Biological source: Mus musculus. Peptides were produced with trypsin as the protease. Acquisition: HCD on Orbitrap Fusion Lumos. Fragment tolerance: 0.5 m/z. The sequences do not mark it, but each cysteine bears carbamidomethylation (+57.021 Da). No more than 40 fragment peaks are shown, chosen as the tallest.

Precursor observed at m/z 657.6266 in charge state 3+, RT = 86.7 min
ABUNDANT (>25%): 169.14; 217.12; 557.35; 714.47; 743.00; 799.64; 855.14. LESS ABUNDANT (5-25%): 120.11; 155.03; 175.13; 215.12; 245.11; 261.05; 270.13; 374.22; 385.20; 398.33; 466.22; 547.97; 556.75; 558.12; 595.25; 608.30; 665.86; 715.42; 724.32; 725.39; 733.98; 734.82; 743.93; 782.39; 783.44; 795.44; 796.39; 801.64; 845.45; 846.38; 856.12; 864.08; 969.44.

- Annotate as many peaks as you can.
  [(175.13, "y1 +R"), (466.22, "y3 +YK"), (595.25, "y4 +E"), (724.32, "y5 +E"), (969.44, "y7 +NM"), (608.30, "y9(2+) +DM"), (665.86, "y10(2+) +D"), (714.47, "y11(2+) +P"), (743.00, "y12(2+) +G"), (799.64, "y13(2+) +I"), (864.08, "y14(2+) +E"), (245.11, "b2 +LM"), (374.22, "b3 +E"), (733.98, "y12-18(2+)"), (217.12, "a2")]

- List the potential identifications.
  1. LMEIGPDDMNMEEYKR	0.99

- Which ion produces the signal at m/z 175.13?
  The annotation at m/z 175.13 is y1, which stands for the last residue (R), charge 1+.

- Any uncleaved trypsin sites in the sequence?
  1 (after K15).

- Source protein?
  Ubiquitin carboxyl-terminal hydrolase 28 (Usp28, Q5I043), residues 846 to 861.